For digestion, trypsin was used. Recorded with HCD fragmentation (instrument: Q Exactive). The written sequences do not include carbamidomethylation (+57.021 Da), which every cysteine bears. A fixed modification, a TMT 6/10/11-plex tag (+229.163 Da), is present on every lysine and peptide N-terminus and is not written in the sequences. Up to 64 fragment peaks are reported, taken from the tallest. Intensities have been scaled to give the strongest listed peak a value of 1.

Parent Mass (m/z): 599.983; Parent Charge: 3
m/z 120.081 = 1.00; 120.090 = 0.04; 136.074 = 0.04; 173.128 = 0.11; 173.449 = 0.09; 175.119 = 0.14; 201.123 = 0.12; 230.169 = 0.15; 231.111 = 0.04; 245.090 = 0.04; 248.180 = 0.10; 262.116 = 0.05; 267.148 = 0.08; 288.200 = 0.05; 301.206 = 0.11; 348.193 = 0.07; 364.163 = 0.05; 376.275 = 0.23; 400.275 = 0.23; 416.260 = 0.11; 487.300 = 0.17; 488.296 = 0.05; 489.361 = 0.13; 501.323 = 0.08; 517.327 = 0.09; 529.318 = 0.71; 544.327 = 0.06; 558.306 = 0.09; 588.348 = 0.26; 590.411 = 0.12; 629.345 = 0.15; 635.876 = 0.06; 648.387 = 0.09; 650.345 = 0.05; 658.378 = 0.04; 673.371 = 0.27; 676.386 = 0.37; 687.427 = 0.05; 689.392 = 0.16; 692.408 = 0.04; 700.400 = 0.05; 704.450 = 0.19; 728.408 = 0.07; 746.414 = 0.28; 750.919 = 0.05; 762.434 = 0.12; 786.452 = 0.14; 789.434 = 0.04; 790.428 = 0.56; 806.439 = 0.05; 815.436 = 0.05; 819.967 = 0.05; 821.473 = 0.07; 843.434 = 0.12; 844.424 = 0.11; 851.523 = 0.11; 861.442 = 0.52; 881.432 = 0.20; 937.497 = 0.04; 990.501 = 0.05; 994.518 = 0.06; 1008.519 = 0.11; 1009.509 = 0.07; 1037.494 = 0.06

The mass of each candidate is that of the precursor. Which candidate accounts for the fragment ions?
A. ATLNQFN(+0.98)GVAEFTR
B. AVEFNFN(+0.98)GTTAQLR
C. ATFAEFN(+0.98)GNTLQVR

Select B (AVEFNFN(+0.98)GTTAQLR).

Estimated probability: 99%
Labelled peaks: 175.119 is y1, 288.200 is y2, 416.260 is y3, 487.300 is y4, 588.348 is y5, 689.392 is y6, 746.414 is y7, 861.442 is y8, 1008.519 is y9, 301.206 is b1, 400.275 is b2, 529.318 is b3, 676.386 is b4, 790.428 is b5, 937.497 is b6, 728.408 is y7-H2O, 843.434 is y8-H2O, 990.501 is y9-H2O, 658.378 is b4-H2O, 501.323 is a3, 648.387 is a4, 762.434 is a5, 262.116 is int. FN, 120.081 is immonium F, 230.169 is cleaved tag